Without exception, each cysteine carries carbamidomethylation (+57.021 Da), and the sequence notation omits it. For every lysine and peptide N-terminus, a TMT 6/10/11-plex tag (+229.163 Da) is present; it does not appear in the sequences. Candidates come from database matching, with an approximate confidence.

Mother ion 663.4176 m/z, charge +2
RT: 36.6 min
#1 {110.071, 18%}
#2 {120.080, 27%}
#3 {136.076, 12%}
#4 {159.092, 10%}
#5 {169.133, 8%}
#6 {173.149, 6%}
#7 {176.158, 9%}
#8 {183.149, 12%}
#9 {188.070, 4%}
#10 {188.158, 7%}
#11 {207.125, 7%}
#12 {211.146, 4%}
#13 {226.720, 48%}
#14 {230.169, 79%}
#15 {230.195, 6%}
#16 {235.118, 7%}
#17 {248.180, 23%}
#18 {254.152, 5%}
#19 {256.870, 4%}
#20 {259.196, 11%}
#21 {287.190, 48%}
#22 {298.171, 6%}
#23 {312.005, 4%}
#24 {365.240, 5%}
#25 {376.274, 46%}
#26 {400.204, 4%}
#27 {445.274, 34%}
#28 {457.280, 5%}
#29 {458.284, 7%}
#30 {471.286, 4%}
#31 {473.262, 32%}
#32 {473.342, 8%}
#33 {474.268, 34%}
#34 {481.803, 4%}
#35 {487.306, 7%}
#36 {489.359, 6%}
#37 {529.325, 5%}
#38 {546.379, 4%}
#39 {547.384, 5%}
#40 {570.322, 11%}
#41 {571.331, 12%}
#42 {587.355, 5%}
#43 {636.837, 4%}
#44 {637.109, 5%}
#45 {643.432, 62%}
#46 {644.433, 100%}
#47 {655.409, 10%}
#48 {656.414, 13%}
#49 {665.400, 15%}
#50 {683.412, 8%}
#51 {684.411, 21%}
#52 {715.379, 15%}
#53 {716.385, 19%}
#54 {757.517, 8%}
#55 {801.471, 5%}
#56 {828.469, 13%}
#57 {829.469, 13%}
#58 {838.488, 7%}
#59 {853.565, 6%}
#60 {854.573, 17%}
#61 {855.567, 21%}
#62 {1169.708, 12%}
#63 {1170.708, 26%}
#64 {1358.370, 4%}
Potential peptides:
1) GWPIPGIK (almost certain, 99%)
Molecular formula: C59[13C]8H106N12[15N]2O13 | Precursor mass error: -5.0 ppm | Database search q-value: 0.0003
Assigned peaks:
- W immonium, 159.092
- intact tag, 230.169
- a1, 259.196
- b1, 287.190
- y1, 376.274
- a2, 445.274
- y2, 489.359
- y3, 546.379
- b3, 570.322
- y4, 643.432
- a4, 655.409
- b4-H2O, 665.400
- b4, 683.412
- y6, 853.565

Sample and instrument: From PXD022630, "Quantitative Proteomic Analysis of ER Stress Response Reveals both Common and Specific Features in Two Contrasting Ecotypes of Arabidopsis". Sampled organism(s): Arabidopsis thaliana. Recorded for this sample: material: whole seedlings. The digest was prepared with trypsin. Acquired on Q Exactive with HCD.